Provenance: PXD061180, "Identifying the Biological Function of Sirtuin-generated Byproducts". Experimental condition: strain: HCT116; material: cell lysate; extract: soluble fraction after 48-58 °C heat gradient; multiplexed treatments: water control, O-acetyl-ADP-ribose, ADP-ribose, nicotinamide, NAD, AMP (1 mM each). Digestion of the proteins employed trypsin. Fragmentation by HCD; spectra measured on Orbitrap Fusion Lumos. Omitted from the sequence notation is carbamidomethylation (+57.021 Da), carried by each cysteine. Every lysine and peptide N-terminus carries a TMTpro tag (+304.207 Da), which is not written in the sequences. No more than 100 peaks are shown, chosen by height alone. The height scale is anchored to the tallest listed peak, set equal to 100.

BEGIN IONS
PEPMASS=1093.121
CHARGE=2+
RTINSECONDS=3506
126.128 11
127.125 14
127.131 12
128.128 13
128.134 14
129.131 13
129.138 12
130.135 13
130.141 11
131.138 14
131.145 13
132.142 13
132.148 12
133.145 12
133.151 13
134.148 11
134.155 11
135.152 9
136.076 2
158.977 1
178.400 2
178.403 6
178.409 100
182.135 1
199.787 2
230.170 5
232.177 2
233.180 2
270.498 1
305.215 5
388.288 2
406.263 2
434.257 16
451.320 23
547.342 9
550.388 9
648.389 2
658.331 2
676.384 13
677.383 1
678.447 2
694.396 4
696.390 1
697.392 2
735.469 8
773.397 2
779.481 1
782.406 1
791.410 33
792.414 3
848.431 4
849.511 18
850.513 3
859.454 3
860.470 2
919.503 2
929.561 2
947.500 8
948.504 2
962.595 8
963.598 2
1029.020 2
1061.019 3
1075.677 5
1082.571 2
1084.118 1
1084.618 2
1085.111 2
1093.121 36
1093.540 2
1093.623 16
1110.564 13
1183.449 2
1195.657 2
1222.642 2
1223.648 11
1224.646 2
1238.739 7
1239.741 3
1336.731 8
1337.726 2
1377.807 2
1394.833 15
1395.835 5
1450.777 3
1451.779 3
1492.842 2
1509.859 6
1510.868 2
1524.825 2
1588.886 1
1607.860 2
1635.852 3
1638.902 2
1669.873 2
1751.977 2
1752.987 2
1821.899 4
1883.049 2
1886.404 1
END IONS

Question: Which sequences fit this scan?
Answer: EIEN(deam)GVYLINGQVK
ID confidence: 0.99
Lower-ranked matches: n/a

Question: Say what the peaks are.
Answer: 126.128 is tag reporter, 127.125 is tag reporter, 127.131 is tag reporter, 128.128 is tag reporter, 128.134 is tag reporter, 129.131 is tag reporter, 129.138 is tag reporter, 130.135 is tag reporter, 130.141 is tag reporter, 131.138 is tag reporter, 131.145 is tag reporter, 132.142 is tag reporter, 132.148 is tag reporter, 133.145 is tag reporter, 133.151 is tag reporter, 134.148 is tag reporter, 134.155 is tag reporter, 135.152 is tag reporter, 136.076 is Imm-Y, 305.215 is tag ion, 406.263 is a1, 434.257 is b1, 451.320 is y1, 547.342 is b2, 550.388 is y2, 648.389 is a3, 676.384 is b3, 677.383 is b3 isotope, 678.447 is y3, 735.469 is y4, 773.397 is b4-H2O, 791.410 is b4, 792.414 is b4 isotope, 848.431 is b5, 849.511 is y5, 850.513 is y5 isotope, 919.503 is a6, 947.500 is b6, 948.504 is b6 isotope, 962.595 is y6, 963.598 is y6 isotope, 1075.677 is y7, 1082.571 is a7, 1084.118 is precursor-H2O++, 1084.618 is precursor-NH3++, 1085.111 is precursor-NH3++ isotope, 1093.121 is precursor++, 1093.623 is precursor++ isotope, 1110.564 is b7, 1195.657 is a8, 1223.648 is b8, 1224.646 is b8 isotope, 1238.739 is y8, 1239.741 is y8 isotope, 1336.731 is b9, 1337.726 is b9 isotope, 1377.807 is y10-NH3, 1394.833 is y10, 1395.835 is y10 isotope, 1450.777 is b10, 1451.779 is b10 isotope, 1492.842 is y11-NH3, 1509.859 is y11, 1510.868 is y11 isotope, 1607.860 is a12, 1635.852 is b12, 1638.902 is y12, 1751.977 is y13, 1752.987 is y13 isotope

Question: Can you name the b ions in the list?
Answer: b1, b2, b3, b4, b5, b6, b7, b8, b9, b10 and b12.